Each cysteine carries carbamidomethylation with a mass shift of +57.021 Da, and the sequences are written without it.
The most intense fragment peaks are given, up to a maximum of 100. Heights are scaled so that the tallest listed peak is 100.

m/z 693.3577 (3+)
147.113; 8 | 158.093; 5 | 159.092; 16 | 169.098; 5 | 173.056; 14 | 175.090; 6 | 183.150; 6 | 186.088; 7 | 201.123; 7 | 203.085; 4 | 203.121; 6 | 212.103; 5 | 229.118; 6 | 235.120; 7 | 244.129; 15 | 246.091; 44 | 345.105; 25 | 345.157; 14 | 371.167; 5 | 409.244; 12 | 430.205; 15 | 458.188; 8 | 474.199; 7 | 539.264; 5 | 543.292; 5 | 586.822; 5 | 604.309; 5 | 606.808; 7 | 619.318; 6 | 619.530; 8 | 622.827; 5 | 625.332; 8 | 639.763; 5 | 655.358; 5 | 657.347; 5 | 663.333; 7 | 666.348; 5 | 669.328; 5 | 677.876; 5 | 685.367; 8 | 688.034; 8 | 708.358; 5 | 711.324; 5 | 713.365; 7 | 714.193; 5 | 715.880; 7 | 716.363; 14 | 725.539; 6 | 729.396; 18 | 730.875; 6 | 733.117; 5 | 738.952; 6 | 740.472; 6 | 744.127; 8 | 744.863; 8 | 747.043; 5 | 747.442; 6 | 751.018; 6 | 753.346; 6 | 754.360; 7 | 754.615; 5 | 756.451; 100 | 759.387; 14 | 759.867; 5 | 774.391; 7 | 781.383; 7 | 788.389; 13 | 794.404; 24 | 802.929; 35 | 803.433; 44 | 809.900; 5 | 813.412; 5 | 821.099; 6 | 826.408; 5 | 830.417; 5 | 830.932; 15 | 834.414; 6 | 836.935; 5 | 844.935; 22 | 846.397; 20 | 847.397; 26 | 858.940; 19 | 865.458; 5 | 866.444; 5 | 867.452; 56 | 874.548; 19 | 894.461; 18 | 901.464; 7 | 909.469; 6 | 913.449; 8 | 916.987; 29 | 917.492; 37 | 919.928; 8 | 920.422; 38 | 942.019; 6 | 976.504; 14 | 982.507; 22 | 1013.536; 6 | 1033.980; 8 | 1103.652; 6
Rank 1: (+43.01)-AMVEFATLDRQLNHYVK
Probability correct: 99%
Modified residues: carbamylation on the N-terminus
Formula: C92H144N26O27S
Matched intensity: 30%
Taxon: Homo sapiens
Measured neutral mass: 2077.051 Da
What each peak is: 147.113 is y1+ | 409.244 is y3+ | 729.396 is y12++ | 802.929 is y13++ | 867.452 is y14++ | 916.987 is y15++ | 982.507 is y16++ | 246.091 is b2+ | 345.157 is b3+ | 474.199 is b4+ | 685.367 is y11-NH3++ | 858.940 is y14-NH3++ | 826.408 is b14-H2O++ | 803.433 is y13++ isotope | 917.492 is y15++ isotope

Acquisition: Sample from Homo sapiens. Sample conditions: strain: U2OS; treatment: hydroxyurea; time: 2 h; extract: His10-SUMO-2 conjugate purification (denaturing). Digestion enzyme: trypsin. How were the ions fragmented? By HCD.